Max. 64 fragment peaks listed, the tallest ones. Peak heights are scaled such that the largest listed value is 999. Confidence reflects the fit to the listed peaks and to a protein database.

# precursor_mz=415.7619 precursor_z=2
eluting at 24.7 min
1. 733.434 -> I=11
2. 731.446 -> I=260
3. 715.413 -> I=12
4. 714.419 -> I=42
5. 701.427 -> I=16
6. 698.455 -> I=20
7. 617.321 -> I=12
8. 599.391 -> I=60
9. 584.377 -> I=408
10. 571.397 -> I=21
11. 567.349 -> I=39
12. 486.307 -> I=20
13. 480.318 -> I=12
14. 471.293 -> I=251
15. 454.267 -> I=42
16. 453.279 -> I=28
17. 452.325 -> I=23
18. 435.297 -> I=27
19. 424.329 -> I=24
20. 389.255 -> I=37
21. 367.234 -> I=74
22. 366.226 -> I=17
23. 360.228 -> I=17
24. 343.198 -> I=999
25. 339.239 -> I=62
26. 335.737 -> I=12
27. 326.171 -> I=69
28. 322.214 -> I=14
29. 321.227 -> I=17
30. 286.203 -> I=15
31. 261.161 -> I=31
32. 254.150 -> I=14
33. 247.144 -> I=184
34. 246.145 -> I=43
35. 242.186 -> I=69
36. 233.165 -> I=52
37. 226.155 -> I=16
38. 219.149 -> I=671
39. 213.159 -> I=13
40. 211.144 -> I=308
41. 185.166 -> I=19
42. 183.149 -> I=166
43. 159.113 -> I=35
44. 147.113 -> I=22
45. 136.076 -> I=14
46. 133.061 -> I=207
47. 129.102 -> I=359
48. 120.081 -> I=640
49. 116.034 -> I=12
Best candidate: VFLKPIN (99%)
Elemental formula: C41H67N9O9
Calculated mass: 829.5062 Da
Precursor error: +3.7 ppm
Backbone bonds with an ion: 6 of 6
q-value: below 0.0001
Species: Cellulophaga lytica
Residues the ladder does not order: none
Assignments:
| m/z | ion |
|---|---|
| 116.03 | y1-NH3 |
| 120.08 | imm F |
| 133.06 | y1 |
| 183.15 | int. PI-CO |
| 211.14 | int. PI |
| 219.15 | a2 |
| 226.16 | int. KP |
| 233.17 | int. FL-CO |
| 242.19 | int. LK |
| 246.15 | y2 |
| 247.14 | b2 |
| 261.16 | int. FL |
| 326.17 | y3-NH3 |
| 339.24 | int. LKP |
| 343.20 | y3 |
| 360.23 | b3 |
| 366.23 | y6++ |
| 389.26 | int. FLK |
| 452.33 | int. LKPI |
| 453.28 | y4-H2O |
| 454.27 | y4-NH3 |
| 471.29 | y4 |
| 486.31 | int. FLKP |
| 567.35 | y5-NH3 |
| 584.38 | y5 |
| 698.46 | b6 |
| 714.42 | y6-NH3 |
| 731.45 | y6 |

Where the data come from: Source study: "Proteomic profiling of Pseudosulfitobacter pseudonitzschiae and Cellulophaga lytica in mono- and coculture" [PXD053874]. The study's record names Cellulophaga lytica and Pseudosulfitobacter pseudonitzschiae. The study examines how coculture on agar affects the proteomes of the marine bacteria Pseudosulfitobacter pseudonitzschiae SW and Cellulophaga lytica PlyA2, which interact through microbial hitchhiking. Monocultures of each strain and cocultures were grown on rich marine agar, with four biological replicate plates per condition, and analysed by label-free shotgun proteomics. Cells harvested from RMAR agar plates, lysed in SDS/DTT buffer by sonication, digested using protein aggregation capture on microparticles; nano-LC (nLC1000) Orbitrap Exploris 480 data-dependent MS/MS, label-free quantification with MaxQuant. Experimental condition: material: cells from agar colonies; medium: RMAR agar (1.2% agar). The sample was digested using trypsin. Mass spectrometer: Orbitrap Exploris 480. Fragmentation method: HCD.